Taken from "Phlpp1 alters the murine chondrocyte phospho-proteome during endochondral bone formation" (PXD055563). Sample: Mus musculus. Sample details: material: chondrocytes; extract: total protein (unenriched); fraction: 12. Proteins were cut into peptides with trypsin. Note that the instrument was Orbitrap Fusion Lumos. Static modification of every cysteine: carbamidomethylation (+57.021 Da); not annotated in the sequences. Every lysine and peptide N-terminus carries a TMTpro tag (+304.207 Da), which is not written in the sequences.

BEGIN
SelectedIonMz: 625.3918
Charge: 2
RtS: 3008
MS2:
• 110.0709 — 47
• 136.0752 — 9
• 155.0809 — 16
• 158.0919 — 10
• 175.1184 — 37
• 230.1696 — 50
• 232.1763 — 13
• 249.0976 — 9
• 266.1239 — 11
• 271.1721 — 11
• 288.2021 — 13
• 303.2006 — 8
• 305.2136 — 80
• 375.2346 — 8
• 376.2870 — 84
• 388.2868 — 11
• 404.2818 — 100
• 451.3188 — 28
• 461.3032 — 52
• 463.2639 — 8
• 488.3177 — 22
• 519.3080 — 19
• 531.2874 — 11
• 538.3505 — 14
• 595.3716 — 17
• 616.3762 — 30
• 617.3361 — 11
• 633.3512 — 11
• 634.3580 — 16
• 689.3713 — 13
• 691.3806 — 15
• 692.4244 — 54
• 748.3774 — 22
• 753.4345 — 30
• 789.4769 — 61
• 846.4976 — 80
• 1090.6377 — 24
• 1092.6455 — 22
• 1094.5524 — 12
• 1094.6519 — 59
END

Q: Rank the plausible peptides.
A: VGPPGSK (99%)

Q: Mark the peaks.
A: 451.3188 [y1], 538.3505 [y2], 595.3716 [y3], 692.4244 [y4], 789.4769 [y5], 846.4976 [y6], 404.2818 [b1], 461.3032 [b2], 376.2870 [a1], 155.0809 [internal GP], 305.2136 [intact tag]
Another precursor seems to contribute: VDNDENEHQLSLR, 3+, precursor 624.98. Ions: 175.1184 [y1], 288.2021 [y2], 375.2346 [y3], 488.3177 [y4], 519.3080 [b2], 616.3762 [y5], 633.3512 [b3], 748.3774 [b4], 753.4345 [y6]